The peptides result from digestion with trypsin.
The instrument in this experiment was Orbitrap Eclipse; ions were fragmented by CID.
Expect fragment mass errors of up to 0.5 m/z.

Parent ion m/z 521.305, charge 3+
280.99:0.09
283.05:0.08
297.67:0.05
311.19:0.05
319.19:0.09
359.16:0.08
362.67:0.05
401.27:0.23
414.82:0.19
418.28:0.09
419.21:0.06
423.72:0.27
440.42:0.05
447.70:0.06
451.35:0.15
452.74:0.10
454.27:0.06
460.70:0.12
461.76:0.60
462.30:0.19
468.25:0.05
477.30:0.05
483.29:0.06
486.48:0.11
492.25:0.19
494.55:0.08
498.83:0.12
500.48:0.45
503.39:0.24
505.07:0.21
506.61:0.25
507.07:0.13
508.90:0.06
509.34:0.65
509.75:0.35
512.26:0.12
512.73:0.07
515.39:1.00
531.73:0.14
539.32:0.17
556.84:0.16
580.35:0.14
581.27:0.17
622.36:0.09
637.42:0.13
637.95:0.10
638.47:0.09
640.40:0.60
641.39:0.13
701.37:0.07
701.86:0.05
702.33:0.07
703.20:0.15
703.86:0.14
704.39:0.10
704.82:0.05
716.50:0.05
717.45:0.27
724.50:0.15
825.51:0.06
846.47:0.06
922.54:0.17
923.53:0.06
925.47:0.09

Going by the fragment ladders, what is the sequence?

The precursor m/z of 521.305 at charge 3+ translates to a neutral mass of 1560.893 Da.

The y ladder begins at 19.018 (water plus a proton) and is read from the C-terminus:
y 401.27: +382.25 = an open gap
y 500.48: +99.21 = V
y 637.42: +136.94 = H
y 724.50: +87.08 = S
y 825.51: +101.01 = T
y 922.54: +97.03 = P
From the last y ion to the intact peptide (MH+): 639.36 = an open gap

b ladder, read from the N-terminal end, beginning with a proton (1.007):
b1 468.25: +467.24 = Y with the terminal +304.21
b2 539.32: +71.07 = A
b3 640.40: +101.08 = T
b 925.47: +285.07 = a gap (could be E + R, or V + W, in either order)

Partial sequence: (tmtpro)-YATPTSHV{382.25}.

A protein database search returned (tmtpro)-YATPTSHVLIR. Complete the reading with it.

382.25: LIR, 382.269 by calculation
Total: 1560.895 Da calculated, 1560.893 Da from the precursor.

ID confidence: confident, 99%
Fragment ions:
515.39  precursor-18^3
461.76  y8^2
640.40  b3
500.48  y4
401.27  y3
539.32  b2
922.54  y8
581.27  b8^2
724.50  y6
531.73  b7^2
637.42  y5
641.39  b3 13C
512.26  y9^2
637.95  b9^2
319.19  y5^2
622.36  b3-18
925.47  b6
454.27  b6-18^2
825.51  y7
923.53  y8 13C
468.25  b1
362.67  y6^2